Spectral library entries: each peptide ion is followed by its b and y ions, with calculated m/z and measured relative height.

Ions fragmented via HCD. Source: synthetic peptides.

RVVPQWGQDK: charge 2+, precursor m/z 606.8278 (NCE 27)
147.11	285	y1
262.14	285	y2
355.25	999	b3
447.22	285	y4
580.36	428	b5
633.30	285	y5
766.44	285	b6
823.46	143	b7
858.41	714	y7
951.52	285	b8
1066.54	428	b9

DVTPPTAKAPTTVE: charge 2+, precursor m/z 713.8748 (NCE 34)
148.06	150	y1
215.10	340	b2
247.13	180	y2
316.15	150	b3
348.18	20	y3
507.78	170	y10^2
546.28	120	y5
556.30	999	y11^2
606.83	20	y12^2
617.31	50	y6
682.34	20	b7
745.41	50	y7
816.45	40	y8
881.47	40	b9
917.49	50	y9
1014.55	190	y10
1111.60	180	y11
1180.62	10	b12

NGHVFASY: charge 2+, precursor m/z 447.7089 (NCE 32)
182.08	999	y1
269.11	340	y2
309.13	619	b3
408.20	400	b4
555.27	250	b5
626.30	210	b6
713.34	40	b7

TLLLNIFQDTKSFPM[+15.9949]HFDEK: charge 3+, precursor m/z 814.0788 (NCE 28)
147.11	70	y1
215.14	999	b2
276.16	160	y2
328.22	529	b3
391.18	70	y3
441.31	70	b4
460.20	30	y7^2
538.25	50	y4
555.35	60	b5
668.43	60	b6
675.31	60	y5
691.82	90	y11^2
749.34	130	y12^2
886.90	629	y14^2
919.40	310	y7
943.44	380	y15^2
1000.46	769	y16^2
1025.53	170	b17^2
1057.01	639	y17^2
1066.47	30	y8
1083.04	60	b18^2
1113.55	709	y18^2
1153.50	130	y9
1382.64	30	y11
1497.67	30	y12

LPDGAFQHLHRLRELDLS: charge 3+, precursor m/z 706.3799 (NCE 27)
211.14	166	b2
326.17	55	b3
601.30	55	b6
694.89	111	y11^2
758.92	111	y12^2
832.46	222	y13^2
867.97	111	y14^2
896.48	500	y15^2
954.00	999	y16^2
1002.52	666	y17^2

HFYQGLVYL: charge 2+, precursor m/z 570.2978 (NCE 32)
132.10	220	y1
285.13	210	b2
288.63	60	b4^2
295.17	809	y2
317.14	50	b5^2
373.68	30	b6^2
448.20	80	b3
576.26	90	b4
633.28	500	b5
746.36	999	b6
845.43	889	b7
1008.49	80	b8

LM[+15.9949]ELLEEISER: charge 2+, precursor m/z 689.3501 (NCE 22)
175.12	90	y1
261.13	939	b2
304.16	110	y2
390.17	699	b3
391.19	569	y3
503.25	739	b4
504.28	310	y4
559.29	30	y9^2
616.34	410	b5
632.81	410	y10^2
633.32	719	y5
745.38	180	b6
762.36	989	y6
874.42	120	b7
875.45	889	y7
987.51	140	b8
988.53	410	y8
1074.54	20	b9
1117.57	999	y9
1264.61	20	y10

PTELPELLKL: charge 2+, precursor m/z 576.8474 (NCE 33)
199.11	440	b2
260.20	669	y2
328.15	709	b3
356.73	60	y6^2
373.28	150	y3
441.23	529	b4
486.36	130	y4
538.29	60	b5
667.33	310	b6
712.46	999	y6
780.41	430	b7
825.54	290	y7
893.50	230	b8
954.59	450	y8
1055.63	659	y9

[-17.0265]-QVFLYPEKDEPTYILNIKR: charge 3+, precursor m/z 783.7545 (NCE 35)
175.12	370	y1
211.11	20	b2
265.67	30	y4^2
303.21	120	y2
322.22	90	y5^2
358.18	999	b3
378.76	60	y6^2
416.30	110	y3
460.29	40	y7^2
471.26	400	b4
510.81	10	y8^2
530.34	380	y4
559.34	70	y9^2
634.32	40	b5
643.42	529	y5
745.42	130	y12^2
756.51	270	y6
797.38	70	b13^2
809.94	40	y13^2
858.47	290	y14^2
919.57	180	y7
940.00	110	y15^2
1020.62	100	y8
1103.54	20	b9
1117.67	410	y9
1232.58	80	b10
1246.72	110	y10
1361.74	140	y11
1430.68	20	b12
1489.84	30	y12
1618.88	20	y13

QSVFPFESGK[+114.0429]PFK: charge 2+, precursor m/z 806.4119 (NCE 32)
147.11	60	y1
216.10	220	b2
294.18	40	y2
315.17	370	b3
391.23	290	y3
462.23	40	b4
527.27	20	y8^2
575.80	220	y9^2
633.37	50	y4
649.33	80	y10^2
690.39	80	y5
706.36	20	b6
777.43	250	y6
906.47	180	y7
1053.54	170	y8
1150.59	999	y9
1297.66	260	y10
1396.73	50	y11